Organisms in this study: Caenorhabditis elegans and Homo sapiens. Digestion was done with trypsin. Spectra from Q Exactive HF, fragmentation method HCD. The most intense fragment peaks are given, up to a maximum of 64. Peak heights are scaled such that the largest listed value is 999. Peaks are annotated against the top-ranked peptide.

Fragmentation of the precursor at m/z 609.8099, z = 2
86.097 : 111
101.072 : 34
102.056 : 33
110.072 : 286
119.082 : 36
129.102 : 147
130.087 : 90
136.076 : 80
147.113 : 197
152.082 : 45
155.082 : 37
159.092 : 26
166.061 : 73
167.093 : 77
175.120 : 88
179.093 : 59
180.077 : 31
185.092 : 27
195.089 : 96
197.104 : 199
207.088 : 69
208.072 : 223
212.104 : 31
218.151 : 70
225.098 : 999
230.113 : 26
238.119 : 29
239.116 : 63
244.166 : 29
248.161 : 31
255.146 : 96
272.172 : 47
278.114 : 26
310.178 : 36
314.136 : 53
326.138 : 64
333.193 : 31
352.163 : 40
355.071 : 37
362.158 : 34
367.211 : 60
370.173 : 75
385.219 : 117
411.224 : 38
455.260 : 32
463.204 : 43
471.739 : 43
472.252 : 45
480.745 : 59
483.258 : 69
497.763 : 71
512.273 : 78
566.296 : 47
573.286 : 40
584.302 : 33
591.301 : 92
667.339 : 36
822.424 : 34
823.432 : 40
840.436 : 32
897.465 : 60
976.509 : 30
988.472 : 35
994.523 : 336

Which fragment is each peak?
86.097 Imm-L/I, 110.072 Imm-H, 129.102 y1-H2O, 130.087 y1-NH3, 136.076 Imm-Y, 147.113 y1, 155.082 internal PG, 197.104 a2, 207.088 b2-H2O, 212.104 internal PGG, 225.098 b2, 310.178 y2, 370.173 internal PGGSA, 411.224 y3, 483.258 internal PGGSAI, 497.763 y10 2+, 512.273 y4, 566.296 y11 2+, 840.436 y8, 897.465 y9, 976.509 y10-H2O, 994.523 y10

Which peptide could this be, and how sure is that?
SHPGGSAITTYK, secure

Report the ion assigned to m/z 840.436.
It is y8 at m/z 840.436: the last 8 residues (GSAITTYK), charge 1+.

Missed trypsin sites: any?
No site was missed.

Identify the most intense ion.
At m/z 225.098 the ion is b2, which denotes the first 2 residues (SH), charge 1+.